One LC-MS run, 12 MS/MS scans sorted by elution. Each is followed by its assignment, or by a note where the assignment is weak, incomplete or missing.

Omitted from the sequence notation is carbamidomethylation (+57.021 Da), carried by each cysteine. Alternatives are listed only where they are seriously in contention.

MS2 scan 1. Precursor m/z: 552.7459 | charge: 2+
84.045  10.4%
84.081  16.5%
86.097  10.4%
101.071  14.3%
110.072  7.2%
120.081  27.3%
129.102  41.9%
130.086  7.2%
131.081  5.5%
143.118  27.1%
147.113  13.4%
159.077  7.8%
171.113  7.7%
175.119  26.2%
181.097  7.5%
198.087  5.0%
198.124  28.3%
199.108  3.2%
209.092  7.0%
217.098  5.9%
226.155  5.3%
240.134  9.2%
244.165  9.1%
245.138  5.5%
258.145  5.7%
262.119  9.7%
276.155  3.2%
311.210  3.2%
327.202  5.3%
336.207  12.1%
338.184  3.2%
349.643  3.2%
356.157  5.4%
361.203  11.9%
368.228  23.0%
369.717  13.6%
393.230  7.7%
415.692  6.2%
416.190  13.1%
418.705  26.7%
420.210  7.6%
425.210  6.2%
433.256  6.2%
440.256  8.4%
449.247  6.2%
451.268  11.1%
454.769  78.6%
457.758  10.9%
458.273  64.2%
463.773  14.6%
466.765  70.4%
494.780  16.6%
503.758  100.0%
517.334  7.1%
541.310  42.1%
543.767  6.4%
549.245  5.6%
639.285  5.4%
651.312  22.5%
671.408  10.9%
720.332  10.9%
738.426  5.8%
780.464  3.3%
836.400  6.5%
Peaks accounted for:
84.081: imm K-NH3
86.097: imm L/I
143.118: a2
171.113: b2
175.119: y1
240.134: b3-H3PO4
368.228: b4-H3PO4
418.705: y7-H3PO4²⁺
440.256: y4-H2O
458.273: y4
503.758: parent-H3PO4²⁺
541.310: y5-H3PO4
549.245: b5-H3PO4
639.285: y5
836.400: y7-H3PO4
First choice: GIS[+79.9663]KT[+79.9663]PSVR (0.99)
Mods: phosphorylation on S3 and phosphorylation on T5; Explained intensity: 38%; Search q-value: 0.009

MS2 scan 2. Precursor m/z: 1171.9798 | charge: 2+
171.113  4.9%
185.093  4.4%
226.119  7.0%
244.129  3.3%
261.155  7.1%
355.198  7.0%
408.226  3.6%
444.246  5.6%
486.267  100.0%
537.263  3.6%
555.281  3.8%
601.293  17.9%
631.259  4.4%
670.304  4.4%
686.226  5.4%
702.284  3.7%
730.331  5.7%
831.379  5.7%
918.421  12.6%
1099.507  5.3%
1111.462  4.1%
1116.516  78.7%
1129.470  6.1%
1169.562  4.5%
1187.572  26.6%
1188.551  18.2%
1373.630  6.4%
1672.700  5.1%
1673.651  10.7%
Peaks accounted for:
171.113: b2
226.119: int(PQ)
244.129: y2-NH3
261.155: y2
355.198: b4-H2O
444.246: b5
486.267: y4
555.281: b6-H2O
601.293: y5
631.259: int(PTSTED)
670.304: b7-H2O
730.331: y6
831.379: y7
918.421: y8
1099.507: y10-NH3
1116.516: y10
1129.470: b12-H3PO4
1169.562: y11-H2O
1187.572: y11
1373.630: y13
1672.700: y16-H3PO4
First choice: VATTAEDS[+79.9663]DGEAPTSTEDPQNK (0.85); VATT[+79.9663]AEDSDGEAPTSTEDPQNK (0.10); VAT[+79.9663]TAEDSDGEAPTSTEDPQNK (0.05)
The fragments leave the site open.
Mods: phosphorylation on S8; Explained intensity: 86%; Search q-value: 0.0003

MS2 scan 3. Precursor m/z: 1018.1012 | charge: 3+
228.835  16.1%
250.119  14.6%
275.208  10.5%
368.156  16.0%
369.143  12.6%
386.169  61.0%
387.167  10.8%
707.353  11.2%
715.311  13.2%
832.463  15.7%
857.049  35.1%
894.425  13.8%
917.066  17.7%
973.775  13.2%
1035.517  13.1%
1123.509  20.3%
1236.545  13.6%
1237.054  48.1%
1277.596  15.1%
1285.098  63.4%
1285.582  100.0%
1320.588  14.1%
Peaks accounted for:
275.208: y2
386.169: b4-H3PO4
707.353: y12²⁺
832.463: y7
894.425: y16²⁺
1123.509: y20²⁺
1236.545: y22²⁺
1285.098: y23²⁺
First choice: TSQS[+79.9663]PPESNQETSDAHNQSDAMNQLKK (0.45); TS[+79.9663]QSPPESNQETSDAHNQSDAMNQLKK (0.25); T[+79.9663]SQSPPESNQETSDAHNQSDAMNQLKK (0.15)
The fragments leave the site open.

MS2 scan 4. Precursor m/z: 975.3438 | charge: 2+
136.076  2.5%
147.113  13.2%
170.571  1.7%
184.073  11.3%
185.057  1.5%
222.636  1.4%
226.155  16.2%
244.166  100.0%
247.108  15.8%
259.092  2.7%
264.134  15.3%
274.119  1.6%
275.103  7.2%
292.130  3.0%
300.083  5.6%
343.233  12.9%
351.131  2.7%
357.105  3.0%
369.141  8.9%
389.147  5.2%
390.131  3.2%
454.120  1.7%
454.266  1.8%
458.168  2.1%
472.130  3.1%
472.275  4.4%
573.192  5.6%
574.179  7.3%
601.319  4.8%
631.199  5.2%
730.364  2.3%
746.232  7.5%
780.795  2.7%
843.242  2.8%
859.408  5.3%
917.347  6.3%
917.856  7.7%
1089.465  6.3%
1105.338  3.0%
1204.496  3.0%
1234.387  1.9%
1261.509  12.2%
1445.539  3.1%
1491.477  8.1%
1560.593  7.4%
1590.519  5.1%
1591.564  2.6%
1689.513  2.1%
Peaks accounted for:
136.076: imm Y
147.113: y1
226.155: y2-H2O
244.166: y2
259.092: int(EE)
264.134: a2
274.119: b2-H2O
275.103: b2-NH3
292.130: b2
343.233: y3
389.147: b3-H2O
390.131: b3-NH3
454.266: y4-H2O
472.275: y4
601.319: y5
730.364: y6
780.795: y14-H3PO4²⁺
859.408: y7
1089.465: y9
1204.496: y10
1261.509: y11
1445.539: y13-H3PO4
1560.593: y14-H3PO4
1689.513: b14-NH3
First choice: QYDS[+79.9663]DGDDDEEEEVPK (0.99)
Mods: phosphorylation on S4; Explained intensity: 66%; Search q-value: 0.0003

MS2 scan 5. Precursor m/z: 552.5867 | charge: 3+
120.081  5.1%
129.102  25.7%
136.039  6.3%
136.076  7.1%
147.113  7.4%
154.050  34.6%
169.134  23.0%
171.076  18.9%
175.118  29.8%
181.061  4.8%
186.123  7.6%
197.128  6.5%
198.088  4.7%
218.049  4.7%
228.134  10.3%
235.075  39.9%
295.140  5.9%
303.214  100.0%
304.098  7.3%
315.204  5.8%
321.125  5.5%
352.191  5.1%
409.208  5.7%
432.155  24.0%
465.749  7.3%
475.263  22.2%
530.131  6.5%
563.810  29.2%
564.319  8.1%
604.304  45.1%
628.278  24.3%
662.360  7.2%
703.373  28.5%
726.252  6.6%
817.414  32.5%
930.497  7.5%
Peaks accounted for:
169.134: int(PV-CO)
171.076: b2-CH4SO
175.118: y1
197.128: int(PV)
228.134: int(LN)
235.075: b2
303.214: y2
304.098: b3-H3PO4
352.191: y6²⁺
409.208: y7²⁺
432.155: b4-H3PO4
465.749: y8²⁺
475.263: y4
530.131: b4
563.810: y10²⁺
604.304: y5
628.278: b6-H3PO4
662.360: y12-H3PO4²⁺
703.373: y6
726.252: b6
817.414: y7
930.497: y8
First choice: SM[+15.9949]S[+79.9663]QPVLNVEGDKR (0.98)
Mods: oxidation on M2 and phosphorylation on S3; Explained intensity: 79%; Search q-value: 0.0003

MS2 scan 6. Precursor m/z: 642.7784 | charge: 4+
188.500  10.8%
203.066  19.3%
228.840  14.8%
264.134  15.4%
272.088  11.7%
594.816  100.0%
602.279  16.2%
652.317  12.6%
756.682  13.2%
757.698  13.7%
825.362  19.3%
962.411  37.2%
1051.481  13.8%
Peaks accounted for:
203.066: b2
272.088: b3-H3PO4
602.279: y12²⁺
825.362: y9
962.411: y10
1051.481: y20²⁺
First choice: SDS[+79.9663]PPHTDVSYVQLHSSDGTGSSK (0.75)

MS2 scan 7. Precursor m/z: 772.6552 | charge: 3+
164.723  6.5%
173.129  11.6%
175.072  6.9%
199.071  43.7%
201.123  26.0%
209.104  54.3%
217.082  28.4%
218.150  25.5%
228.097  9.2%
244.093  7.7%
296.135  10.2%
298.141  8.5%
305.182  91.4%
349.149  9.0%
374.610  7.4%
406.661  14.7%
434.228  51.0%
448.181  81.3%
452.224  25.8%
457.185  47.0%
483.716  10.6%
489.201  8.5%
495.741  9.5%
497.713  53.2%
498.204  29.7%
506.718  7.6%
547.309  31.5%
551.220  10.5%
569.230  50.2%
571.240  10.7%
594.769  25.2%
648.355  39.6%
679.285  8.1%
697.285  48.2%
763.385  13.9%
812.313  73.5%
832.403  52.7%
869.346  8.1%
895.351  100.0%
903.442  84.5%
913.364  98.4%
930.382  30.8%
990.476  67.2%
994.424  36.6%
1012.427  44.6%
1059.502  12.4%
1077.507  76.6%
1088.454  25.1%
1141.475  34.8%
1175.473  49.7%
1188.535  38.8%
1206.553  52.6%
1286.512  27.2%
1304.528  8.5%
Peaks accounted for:
175.072: int(SS)
199.071: int(DT-H2O)
201.123: y2-NH3
209.104: b2
217.082: int(DT)
218.150: y2
244.093: int(QD)
296.135: b3
305.182: y3
349.149: b7²⁺
406.661: b8²⁺
434.228: y4
448.181: b9-H2O²⁺
452.224: y9-H3PO4²⁺
457.185: b9²⁺
495.741: y10-H3PO4²⁺
497.713: b10-H2O²⁺
506.718: b10²⁺
547.309: y5
551.220: b6-H2O
569.230: b6
571.240: b11²⁺
648.355: y6
679.285: b7-H2O
697.285: b7
763.385: y7
812.313: b8
832.403: y8-H3PO4
895.351: b9-H2O
903.442: y9-H3PO4
913.364: b9
930.382: y8
990.476: y10-H3PO4
994.424: b10-H2O
1012.427: b10
1077.507: y11-H3PO4
1088.454: y10
1141.475: b11
1175.473: y11
1206.553: y12-H3PO4
1286.512: y12-H2O
1304.528: y12
First choice: AHSSDAQDTVESSAS[+79.9663]DTLESAK (0.98)
Mods: phosphorylation on S15; Explained intensity: 90%; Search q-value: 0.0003

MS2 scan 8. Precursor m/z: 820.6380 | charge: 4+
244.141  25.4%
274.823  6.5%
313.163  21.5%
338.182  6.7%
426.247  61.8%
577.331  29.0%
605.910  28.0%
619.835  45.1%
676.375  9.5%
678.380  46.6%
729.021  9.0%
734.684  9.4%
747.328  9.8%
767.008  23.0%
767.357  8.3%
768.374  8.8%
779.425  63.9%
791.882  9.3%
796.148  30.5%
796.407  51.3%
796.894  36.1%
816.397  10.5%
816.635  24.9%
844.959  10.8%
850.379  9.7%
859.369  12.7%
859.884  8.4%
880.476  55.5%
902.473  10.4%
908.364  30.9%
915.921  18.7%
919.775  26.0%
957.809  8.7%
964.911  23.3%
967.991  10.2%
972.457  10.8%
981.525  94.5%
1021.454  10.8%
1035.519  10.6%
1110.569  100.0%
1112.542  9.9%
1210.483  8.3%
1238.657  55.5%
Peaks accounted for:
244.141: b2
313.163: b3-H3PO4
338.182: int(SHL)
426.247: b4-H3PO4
577.331: y5
605.910: b15³⁺
619.835: y11²⁺
676.375: y12²⁺
678.380: y6
747.328: b13-H3PO4²⁺
767.008: b19³⁺
779.425: y7
796.148: parent-H3PO4⁴⁺
816.397: parent-NH3⁴⁺
844.959: y15²⁺
859.369: b15-H3PO4²⁺
880.476: y8
902.473: y16²⁺
908.364: b15²⁺
915.921: b16-H3PO4²⁺
964.911: b16²⁺
972.457: b17-H3PO4²⁺
981.525: y9
1021.454: b17²⁺
1035.519: y18²⁺
1110.569: y10
1112.542: b10-H3PO4
1210.483: b10
1238.657: y11
First choice: RSS[+79.9663]IPTEETEHEDSHLIKETTTTTTVTR (0.80); RS[+79.9663]SIPTEETEHEDSHLIKETTTTTTVTR (0.20)
The fragments leave the site open.

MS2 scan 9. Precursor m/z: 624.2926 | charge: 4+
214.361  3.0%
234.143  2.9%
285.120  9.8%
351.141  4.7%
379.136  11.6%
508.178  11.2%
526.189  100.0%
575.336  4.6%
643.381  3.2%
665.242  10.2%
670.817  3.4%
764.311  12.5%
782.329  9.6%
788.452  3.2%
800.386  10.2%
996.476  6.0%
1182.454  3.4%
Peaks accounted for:
234.143: y2
665.242: b6-H2O
670.817: y12²⁺
764.311: b7-H2O
782.329: b7
800.386: y15²⁺
996.476: y9
First choice: RNSS[+79.9663]ASVISATSEKGENVDTFSK (0.30); RNS[+79.9663]SASVISATSEKGENVDTFSK (0.25)
The fragments leave the site open.

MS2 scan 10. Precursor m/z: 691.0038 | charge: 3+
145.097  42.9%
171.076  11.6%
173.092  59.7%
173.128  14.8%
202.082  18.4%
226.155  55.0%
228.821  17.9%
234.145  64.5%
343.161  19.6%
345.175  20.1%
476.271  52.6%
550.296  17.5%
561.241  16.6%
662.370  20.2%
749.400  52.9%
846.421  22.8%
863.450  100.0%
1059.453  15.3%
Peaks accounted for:
145.097: a2
173.092: b2
202.082: int(NS)
226.155: int(PK)
234.145: y2
343.161: b4-H3PO4
345.175: y3-H2O
476.271: y4
662.370: y6
749.400: y7
846.421: y8-NH3
863.450: y8
First choice: ATST[+79.9663]PKSPASSLNSSVLESK (0.35); ATSTPKS[+79.9663]PASSLNSSVLESK (0.30); ATS[+79.9663]TPKSPASSLNSSVLESK (0.15); ATSTPKSPAS[+79.9663]SLNSSVLESK (0.05)
The fragments leave the site open.

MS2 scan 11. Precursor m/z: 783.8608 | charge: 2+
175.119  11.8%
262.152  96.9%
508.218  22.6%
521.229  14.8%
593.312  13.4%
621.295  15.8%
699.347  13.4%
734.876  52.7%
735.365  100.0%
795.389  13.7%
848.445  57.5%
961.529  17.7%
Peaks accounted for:
175.119: y1
262.152: y2
508.218: b5-H3PO4
521.229: y5
593.312: y11²⁺
621.295: b6-H3PO4
734.876: parent-H3PO4²⁺
735.365: y7
848.445: y8
961.529: y9
First choice: VS[+79.9663]DSHLLTLGSDSR (0.75); VSDS[+79.9663]HLLTLGSDSR (0.25)
The fragments leave the site open.

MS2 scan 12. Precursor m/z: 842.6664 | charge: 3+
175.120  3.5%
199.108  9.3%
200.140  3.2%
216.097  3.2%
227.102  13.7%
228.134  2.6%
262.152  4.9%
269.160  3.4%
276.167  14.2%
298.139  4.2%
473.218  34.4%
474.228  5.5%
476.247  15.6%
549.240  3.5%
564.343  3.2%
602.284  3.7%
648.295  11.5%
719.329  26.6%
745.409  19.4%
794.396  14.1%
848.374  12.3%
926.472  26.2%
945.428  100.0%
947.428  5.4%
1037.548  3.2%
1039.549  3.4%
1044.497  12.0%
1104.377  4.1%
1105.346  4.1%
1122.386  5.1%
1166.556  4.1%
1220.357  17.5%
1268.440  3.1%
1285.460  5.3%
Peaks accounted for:
175.120: y1
199.108: int(PE-CO)
216.097: b2
227.102: int(PE)
276.167: y2
298.139: int(PEA)
473.218: y9²⁺
476.247: y4
648.295: y6
719.329: y7
848.374: y8
945.428: y9
1044.497: y10
1105.346: b9
1122.386: b10-H3PO4
1220.357: b10
1285.460: b11-H3PO4
First choice: SQFS[+79.9663]DDETDDYVVPEAGDAETR (0.60); SQFSDDET[+79.9663]DDYVVPEAGDAETR (0.30); S[+79.9663]QFSDDETDDYVVPEAGDAETR (0.05)
The fragments leave the site open.

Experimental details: organism=Caenorhabditis elegans. Conditions of this sample: material: whole animals, neuronal proteins labelled by TurboID; genotype: pan-neuronal pkc-1(A160E) gain of function; pan-neuronal TurboID; time: young adult; extract: streptavidin-enriched proteins, phosphopeptides. Proteins were digested with trypsin. Peptides were fragmented with HCD and the spectra were recorded on Q Exactive HF.